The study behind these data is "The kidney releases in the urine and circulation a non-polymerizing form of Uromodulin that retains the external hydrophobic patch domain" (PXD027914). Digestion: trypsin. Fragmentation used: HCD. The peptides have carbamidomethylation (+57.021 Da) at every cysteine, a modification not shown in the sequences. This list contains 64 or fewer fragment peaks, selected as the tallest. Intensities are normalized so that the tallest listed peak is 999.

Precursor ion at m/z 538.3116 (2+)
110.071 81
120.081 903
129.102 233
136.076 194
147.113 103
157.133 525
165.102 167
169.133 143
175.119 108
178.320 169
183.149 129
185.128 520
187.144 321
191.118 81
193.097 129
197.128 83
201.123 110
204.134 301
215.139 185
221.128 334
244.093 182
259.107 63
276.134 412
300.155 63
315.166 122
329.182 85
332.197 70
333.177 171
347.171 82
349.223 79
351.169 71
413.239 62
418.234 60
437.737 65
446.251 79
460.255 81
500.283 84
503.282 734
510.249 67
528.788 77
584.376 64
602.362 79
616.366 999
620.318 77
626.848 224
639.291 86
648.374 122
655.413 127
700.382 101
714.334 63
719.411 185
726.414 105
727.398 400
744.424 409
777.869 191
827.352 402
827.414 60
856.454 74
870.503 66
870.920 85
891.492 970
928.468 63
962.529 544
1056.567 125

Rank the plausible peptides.
1) LAFQLGLEGK [99%]

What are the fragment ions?
  120.081 imm F
  129.102 y1-H2O
  147.113 y1
  157.133 a2
  185.128 b2
  204.134 y2
  276.134 int(FQ)
  300.155 int(GLE)
  315.166 y3-H2O
  332.197 b3
  333.177 y3
  347.171 int(AFQ)
  413.239 int(LGLE)
  437.737 y8-NH3 2+
  446.251 y8 2+
  460.255 b4
  503.282 y5
  616.366 y6
  726.414 b7-NH3
  727.398 y7-NH3
  744.424 y7
  891.492 y8
  962.529 y9

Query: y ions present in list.
y1, y2, y3, y5, y6, y7, y8 and y9.

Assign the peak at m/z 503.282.
The ion at m/z 503.282 is y5, corresponding to the last 5 residues (GLEGK), charge 1+.

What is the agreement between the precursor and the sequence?
The error is +1.2 ppm relative to the theoretical m/z of 538.3109.